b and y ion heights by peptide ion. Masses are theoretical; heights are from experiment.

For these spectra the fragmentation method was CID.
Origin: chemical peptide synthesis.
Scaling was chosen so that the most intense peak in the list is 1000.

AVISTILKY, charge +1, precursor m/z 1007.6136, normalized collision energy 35
```
- 284.197:119 <b(3)>
- 310.176:113 <y(2)>
- 371.229:57 <b(4)>
- 423.260:215 <y(3)>
- 472.277:289 <b(5)>
- 536.344:131 <y(4)>
- 585.361:1000 <b(6)>
- 637.392:126 <y(5)>
- 698.445:564 <b(7)>
- 724.424:230 <y(6)>
- 826.540:614 <b(8)>
- 837.508:188 <y(7)>
- 936.576:9 <y(8)>
```

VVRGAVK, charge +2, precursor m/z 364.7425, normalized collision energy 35
```
- 147.113:276 <y(1)>
- 199.144:16 <b(2)>
- 242.156:27 <b(5)(2+)>
- 246.181:43 <y(2)>
- 291.690:25 <b(6)(2+)>
- 315.208:310 <y(6)(2+)>
- 317.218:8 <y(3)>
- 355.245:173 <b(3)>
- 374.240:1 <y(4)>
- 412.267:4 <b(4)>
- 483.304:182 <b(5)>
- 530.341:2 <y(5)>
- 582.372:1000 <b(6)>
- 629.409:1 <y(6)>
```

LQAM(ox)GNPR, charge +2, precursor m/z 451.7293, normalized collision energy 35
```
- 175.119:48 <y(1)>
- 222.122:15 <y(4)(2+)>
- 242.150:279 <b(2)>
- 272.172:122 <y(2)>
- 313.187:109 <b(3)>
- 331.158:37 <y(6)(2+)>
- 386.215:93 <y(3)>
- 395.187:144 <y(7)(2+)>
- 443.236:771 <y(4)>
- 460.222:41 <b(4)>
- 590.271:180 <y(5)>
- 631.287:72 <b(6)>
- 661.309:1000 <y(6)>
- 728.340:11 <b(7)>
- 789.367:11 <y(7)>
```

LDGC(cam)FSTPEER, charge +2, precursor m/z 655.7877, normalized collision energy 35
```
- 229.118:40 <b(2)>
- 286.140:26 <b(3)>
- 304.162:93 <y(2)>
- 316.156:5 <y(5)(2+)>
- 359.672:2 <y(6)(2+)>
- 433.204:20 <y(3)>
- 433.206:20 <y(7)(2+)>
- 446.170:101 <b(4)>
- 513.221:55 <y(8)(2+)>
- 530.257:1000 <y(4)>
- 541.732:72 <y(9)(2+)>
- 593.239:187 <b(5)>
- 599.246:47 <y(10)(2+)>
- 631.305:421 <y(5)>
- 680.271:48 <b(6)>
- 718.337:772 <y(6)>
- 781.319:137 <b(7)>
- 865.405:558 <y(7)>
- 878.371:5 <b(8)>
- 1007.414:37 <b(9)>
- 1025.436:40 <y(8)>
- 1082.457:180 <y(9)>
- 1136.456:25 <b(10)>
- 1197.484:33 <y(10)>
```

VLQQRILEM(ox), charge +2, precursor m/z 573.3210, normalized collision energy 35
```
- 166.053:74 <y(1)>
- 213.160:195 <b(2)>
- 295.096:255 <y(2)>
- 313.193:10 <b(5)(2+)>
- 339.186:5 <y(5)(2+)>
- 341.218:43 <b(3)>
- 408.180:168 <y(3)>
- 426.277:30 <b(7)(2+)>
- 467.245:349 <y(7)(2+)>
- 469.277:34 <b(4)>
- 490.798:70 <b(8)(2+)>
- 521.264:80 <y(4)>
- 523.787:84 <y(8)(2+)>
- 625.378:112 <b(5)>
- 677.365:109 <y(5)>
- 738.462:283 <b(6)>
- 805.424:158 <y(6)>
- 851.546:1000 <b(7)>
- 933.482:157 <y(7)>
- 980.589:434 <b(8)>
- 1046.566:4 <y(8)>
```

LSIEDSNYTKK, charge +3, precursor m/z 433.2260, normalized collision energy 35
```
- 138.108:4 <y(2)(2+)>
- 147.113:5 <y(1)>
- 188.631:1 <y(3)(2+)>
- 201.123:157 <b(2)>
- 270.163:4 <y(4)(2+)>
- 275.208:3 <y(2)>
- 314.207:6 <b(3)>
- 327.184:3 <y(5)(2+)>
- 370.701:172 <y(6)(2+)>
- 376.255:19 <y(3)>
- 428.214:17 <y(7)(2+)>
- 443.250:7 <b(4)>
- 492.735:184 <y(8)(2+)>
- 539.319:13 <y(4)>
- 549.277:1000 <y(9)(2+)>
- 558.277:31 <b(5)>
- 576.283:5 <b(10)(2+)>
- 592.793:742 <y(10)(2+)>
- 645.309:1 <b(6)>
- 653.362:4 <y(5)>
- 740.394:9 <y(6)>
- 759.352:4 <b(7)>
- 855.421:13 <y(7)>
- 922.415:1 <b(8)>
- 984.463:4 <y(8)>
- 1023.463:1 <b(9)>
```

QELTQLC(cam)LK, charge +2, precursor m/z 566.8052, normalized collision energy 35
```
- 258.108:114 <b(2)>
- 260.197:105 <y(2)>
- 331.189:6 <y(5)(2+)>
- 371.193:118 <b(3)>
- 381.713:104 <y(6)(2+)>
- 420.228:689 <y(3)>
- 438.255:410 <y(7)(2+)>
- 472.240:56 <b(4)>
- 502.776:11 <y(8)(2+)>
- 533.312:1000 <y(4)>
- 600.299:28 <b(5)>
- 661.370:904 <y(5)>
- 713.383:65 <b(6)>
- 762.418:787 <y(6)>
- 873.413:21 <b(7)>
- 875.502:412 <y(7)>
- 986.498:57 <b(8)>
- 1004.544:18 <y(8)>
```

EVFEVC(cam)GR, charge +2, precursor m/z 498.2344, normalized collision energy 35
```
- 175.119:9 <y(1)>
- 229.118:111 <b(2)>
- 232.140:195 <y(2)>
- 246.123:1 <y(4)(2+)>
- 310.645:14 <y(5)(2+)>
- 376.187:128 <b(3)>
- 384.179:425 <y(6)(2+)>
- 392.171:1000 <y(3)>
- 433.713:4 <y(7)(2+)>
- 491.239:706 <y(4)>
- 505.229:18 <b(4)>
- 604.298:86 <b(5)>
- 620.282:302 <y(5)>
- 764.328:21 <b(6)>
- 767.350:439 <y(6)>
- 821.350:4 <b(7)>
- 866.419:1 <y(7)>
```

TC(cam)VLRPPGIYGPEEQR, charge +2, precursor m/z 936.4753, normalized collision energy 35
```
- 262.086:3 <b(2)>
- 303.178:157 <y(2)>
- 361.154:60 <b(3)>
- 432.220:93 <y(3)>
- 441.237:126 <b(8)(2+)>
- 474.238:43 <b(4)>
- 497.779:37 <b(9)(2+)>
- 561.263:52 <y(4)>
- 573.283:50 <y(10)(2+)>
- 579.310:29 <b(10)(2+)>
- 607.821:23 <b(11)(2+)>
- 621.809:103 <y(11)(2+)>
- 630.339:398 <b(5)>
- 656.348:33 <b(12)(2+)>
- 658.315:101 <y(5)>
- 699.860:46 <y(12)(2+)>
- 715.337:116 <y(6)>
- 720.869:49 <b(13)(2+)>
- 727.392:76 <b(6)>
- 756.402:98 <y(13)(2+)>
- 805.936:127 <y(14)(2+)>
- 824.445:65 <b(7)>
- 849.419:123 <b(15)(2+)>
- 878.400:168 <y(7)>
- 881.466:194 <b(8)>
- 885.951:115 <y(15)(2+)>
- 991.484:60 <y(8)>
- 994.550:122 <b(9)>
- 1048.506:121 <y(9)>
- 1145.559:92 <y(10)>
- 1157.614:173 <b(10)>
- 1214.635:112 <b(11)>
- 1242.611:1000 <y(11)>
- 1311.688:13 <b(12)>
- 1398.712:10 <y(12)>
- 1440.730:197 <b(13)>
- 1511.797:13 <y(13)>
- 1569.773:338 <b(14)>
- 1610.865:8 <y(14)>
- 1697.832:184 <b(15)>
```

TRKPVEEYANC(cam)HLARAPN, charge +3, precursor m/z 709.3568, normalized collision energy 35
```
- 229.130:3 <y(4)(2+)>
- 230.114:111 <y(2)>
- 242.156:10 <b(4)(2+)>
- 258.156:44 <b(2)>
- 301.151:58 <y(3)>
- 321.190:13 <y(6)(2+)>
- 356.211:21 <b(6)(2+)>
- 386.251:69 <b(3)>
- 389.720:85 <y(7)(2+)>
- 420.732:6 <b(7)(2+)>
- 457.252:262 <y(4)>
- 469.735:94 <y(8)(2+)>
- 483.304:21 <b(4)>
- 502.264:66 <b(8)(2+)>
- 526.756:116 <y(9)(2+)>
- 528.289:604 <y(5)>
- 537.783:87 <b(9)(2+)>
- 562.275:138 <y(10)(2+)>
- 582.372:153 <b(5)>
- 594.804:164 <b(10)(2+)>
- 641.373:638 <y(6)>
- 643.807:452 <y(11)(2+)>
- 674.819:391 <b(11)(2+)>
- 711.415:12 <b(6)>
- 743.349:519 <b(12)(2+)>
- 772.849:77 <y(13)(2+)>
- 778.432:352 <y(7)>
- 799.891:758 <b(13)(2+)>
- 822.383:104 <y(14)(2+)>
- 835.409:356 <b(14)(2+)>
- 840.457:260 <b(7)>
- 870.910:111 <y(15)(2+)>
- 913.460:206 <b(15)(2+)>
- 934.957:449 <y(16)(2+)>
- 938.463:774 <y(8)>
- 948.979:1000 <b(16)(2+)>
- 1003.521:95 <b(8)>
- 1052.505:96 <y(9)>
- 1074.558:132 <b(9)>
- 1123.542:62 <y(10)>
- 1188.601:176 <b(10)>
- 1286.606:13 <y(11)>
- 1348.631:25 <b(11)>
- 1415.648:4 <y(12)>
```

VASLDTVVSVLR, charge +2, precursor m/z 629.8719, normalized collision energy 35
```
- 258.145:66 <b(3)>
- 288.203:162 <y(2)>
- 371.229:51 <b(4)>
- 387.248:246 <y(7)(2+)>
- 387.271:246 <y(3)>
- 444.761:7 <y(8)(2+)>
- 474.303:787 <y(4)>
- 486.256:233 <b(5)>
- 501.303:8 <y(9)(2+)>
- 544.819:203 <y(10)(2+)>
- 573.372:1000 <y(5)>
- 580.338:34 <y(11)(2+)>
- 587.304:119 <b(6)>
- 672.440:289 <y(6)>
- 686.372:332 <b(7)>
- 773.488:423 <y(7)>
- 785.440:282 <b(8)>
- 872.472:77 <b(9)>
- 888.515:667 <y(8)>
- 971.541:51 <b(10)>
- 1001.599:132 <y(9)>
- 1084.625:50 <b(11)>
- 1088.631:445 <y(10)>
- 1159.668:22 <y(11)>
```

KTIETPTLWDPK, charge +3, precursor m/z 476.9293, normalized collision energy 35
```
- 147.113:13 <y(1)>
- 172.121:1 <b(3)(2+)>
- 180.100:1 <y(3)(2+)>
- 230.150:10 <b(2)>
- 244.166:1000 <y(2)>
- 273.140:19 <y(4)(2+)>
- 287.166:8 <b(5)(2+)>
- 329.682:36 <y(5)(2+)>
- 335.692:11 <b(6)(2+)>
- 343.234:15 <b(3)>
- 359.193:25 <y(3)>
- 380.205:3 <y(6)(2+)>
- 386.216:74 <b(7)(2+)>
- 428.732:163 <y(7)(2+)>
- 442.758:80 <b(8)(2+)>
- 472.277:40 <b(4)>
- 535.798:29 <b(9)(2+)>
- 543.777:3 <y(9)(2+)>
- 545.272:234 <y(4)>
- 573.324:159 <b(5)>
- 593.311:111 <b(10)(2+)>
- 600.319:7 <y(10)(2+)>
- 641.838:84 <b(11)(2+)>
- 650.843:13 <y(11)(2+)>
- 658.356:78 <y(5)>
- 670.377:7 <b(6)>
- 759.404:19 <y(6)>
- 771.425:34 <b(7)>
- 856.456:7 <y(7)>
- 884.509:21 <b(8)>
- 957.504:1 <y(8)>
- 1070.588:2 <b(9)>
- 1086.547:1 <y(9)>
```